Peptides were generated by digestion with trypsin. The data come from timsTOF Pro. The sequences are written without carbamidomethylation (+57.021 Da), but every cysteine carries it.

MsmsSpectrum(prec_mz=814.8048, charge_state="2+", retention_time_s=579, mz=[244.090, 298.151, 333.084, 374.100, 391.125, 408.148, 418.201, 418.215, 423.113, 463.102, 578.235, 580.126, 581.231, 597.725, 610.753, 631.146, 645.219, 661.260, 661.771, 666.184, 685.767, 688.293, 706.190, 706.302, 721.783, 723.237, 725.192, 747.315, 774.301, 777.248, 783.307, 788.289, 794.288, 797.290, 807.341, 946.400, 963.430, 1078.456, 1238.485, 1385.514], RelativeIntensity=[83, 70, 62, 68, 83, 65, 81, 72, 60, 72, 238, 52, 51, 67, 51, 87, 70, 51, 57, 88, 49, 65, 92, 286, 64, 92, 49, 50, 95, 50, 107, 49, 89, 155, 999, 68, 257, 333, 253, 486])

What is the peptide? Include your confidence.
DQM(ox)CDGVTQCQDR (99%)

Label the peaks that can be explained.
{"244.090": "b2", "333.084": "int. CDG", "374.100": "b3-NH3", "391.125": "b3", "418.201": "y3", "578.235": "y4", "666.184": "b5", "706.302": "y5", "807.341": "y6", "946.400": "y8-NH3", "963.430": "y8", "1078.456": "y9", "1238.485": "y10", "1385.514": "y11"}